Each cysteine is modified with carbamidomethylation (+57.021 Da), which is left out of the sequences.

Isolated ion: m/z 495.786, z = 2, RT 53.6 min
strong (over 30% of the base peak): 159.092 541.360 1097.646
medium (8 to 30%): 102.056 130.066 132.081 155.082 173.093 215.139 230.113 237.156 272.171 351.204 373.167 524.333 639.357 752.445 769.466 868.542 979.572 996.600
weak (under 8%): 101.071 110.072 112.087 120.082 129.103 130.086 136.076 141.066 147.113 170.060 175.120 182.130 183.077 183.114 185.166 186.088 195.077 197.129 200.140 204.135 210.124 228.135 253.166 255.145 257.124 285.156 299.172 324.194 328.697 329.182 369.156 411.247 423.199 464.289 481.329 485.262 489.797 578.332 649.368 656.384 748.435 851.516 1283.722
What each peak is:
mz,ion
147.113,y1
204.135,y2
351.204,y3
464.289,y4
578.332,y5
649.368,y6
748.435,y7
129.103,y1-H2O
130.086,y1-NH3
324.194,b3-H2O
102.056,a1
215.139,a2
120.082,imm. F
Potential peptides:
* ELVANIFGK (confidence 0.90)
Modifications: none
Calculated mass: 989.5546 Da
Intensity explained: 12%
Protein: dTDP-glucose 4,6-dehydratase (HMPREF9195_00264, A0AA87NRH7)
Position in protein: 77-85
Observed mass: 989.557 Da
Order taken from the database: E1-L2
Probable co-eluting peptide: EAWTQVIDLRPR, charge 3, m/z 495.27; its peaks: y1 175.120, y2 272.171, y4 541.360, y5 656.384, y6 769.466, y7 868.542, y8 996.600, y9 1097.646, y10 1283.722

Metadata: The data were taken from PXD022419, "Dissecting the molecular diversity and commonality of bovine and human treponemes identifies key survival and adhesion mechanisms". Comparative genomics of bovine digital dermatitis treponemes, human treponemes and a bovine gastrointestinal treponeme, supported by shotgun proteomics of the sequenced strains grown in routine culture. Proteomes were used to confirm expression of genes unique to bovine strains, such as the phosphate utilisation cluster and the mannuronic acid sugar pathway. Experimental condition: material: cell pellet. Enzyme: trypsin. Acquisition instrument: Q Exactive.